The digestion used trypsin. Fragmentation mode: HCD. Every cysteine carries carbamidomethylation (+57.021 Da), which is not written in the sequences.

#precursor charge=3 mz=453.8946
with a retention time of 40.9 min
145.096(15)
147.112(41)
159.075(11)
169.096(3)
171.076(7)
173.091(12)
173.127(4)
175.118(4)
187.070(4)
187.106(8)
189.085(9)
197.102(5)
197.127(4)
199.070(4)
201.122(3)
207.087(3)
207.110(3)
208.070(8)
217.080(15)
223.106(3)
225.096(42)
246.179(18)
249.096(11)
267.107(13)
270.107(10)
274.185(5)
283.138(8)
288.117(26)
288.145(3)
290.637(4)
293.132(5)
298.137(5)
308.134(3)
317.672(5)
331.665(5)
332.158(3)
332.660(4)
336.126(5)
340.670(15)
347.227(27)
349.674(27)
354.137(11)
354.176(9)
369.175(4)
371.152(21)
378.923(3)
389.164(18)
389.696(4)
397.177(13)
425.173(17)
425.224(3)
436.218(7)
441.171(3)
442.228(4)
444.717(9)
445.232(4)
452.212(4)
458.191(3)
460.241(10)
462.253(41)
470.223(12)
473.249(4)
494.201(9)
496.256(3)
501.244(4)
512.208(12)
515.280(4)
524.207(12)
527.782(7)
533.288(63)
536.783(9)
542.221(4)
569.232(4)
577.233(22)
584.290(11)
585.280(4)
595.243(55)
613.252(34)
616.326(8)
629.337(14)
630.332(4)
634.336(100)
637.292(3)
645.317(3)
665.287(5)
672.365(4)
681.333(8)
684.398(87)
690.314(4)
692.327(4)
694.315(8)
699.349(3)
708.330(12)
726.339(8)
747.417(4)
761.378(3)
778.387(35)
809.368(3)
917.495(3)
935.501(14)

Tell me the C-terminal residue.
K = lysine.

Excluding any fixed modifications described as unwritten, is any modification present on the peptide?
Negative.

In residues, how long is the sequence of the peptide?
It has 13 residues.

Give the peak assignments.
147.112 -> y1, 246.179 -> y2, 347.227 -> y3, 462.253 -> y4, 533.288 -> y5, 634.336 -> y6, 317.672 -> y6++, 747.417 -> y7, 935.501 -> y9, 536.783 -> y10++, 159.075 -> b2, 288.117 -> b3, 425.173 -> b4, 512.208 -> b5, 613.252 -> b6, 726.339 -> b7, 445.232 -> y4-NH3, 515.280 -> y5-H2O, 616.326 -> y6-H2O, 917.495 -> y9-H2O, 527.782 -> y10-H2O++, 270.107 -> b3-H2O, 494.201 -> b5-H2O, 595.243 -> b6-H2O, 708.330 -> b7-H2O, 809.368 -> b8-H2O, 397.177 -> a4, 145.096 -> TA-CO internal, 171.076 -> ST-H2O internal, 173.091 -> TA internal, 173.127 -> TV-CO internal, 187.070 -> AD internal, 189.085 -> ST internal, 197.102 -> HS-CO internal, 199.070 -> SE-H2O internal, 201.122 -> TV internal, 207.087 -> HS-H2O internal, 217.080 -> SE internal, 225.096 -> HS internal, 249.096 -> EH-H2O internal, 267.107 -> EH internal, 336.126 -> SEH-H2O internal, 354.137 -> SEH internal, 389.164 -> TADT internal, 441.171 -> SEHS internal

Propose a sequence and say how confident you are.
- ASEHSTITADTVK | 99%

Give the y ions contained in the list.
y1, y2, y3, y4, y5, y6, y7, y9 and y10.

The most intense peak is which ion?
Identity of m/z 634.336: y6 - the last 6 residues (TADTVK), charge 1+.

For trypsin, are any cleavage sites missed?
Missed cleavages: none.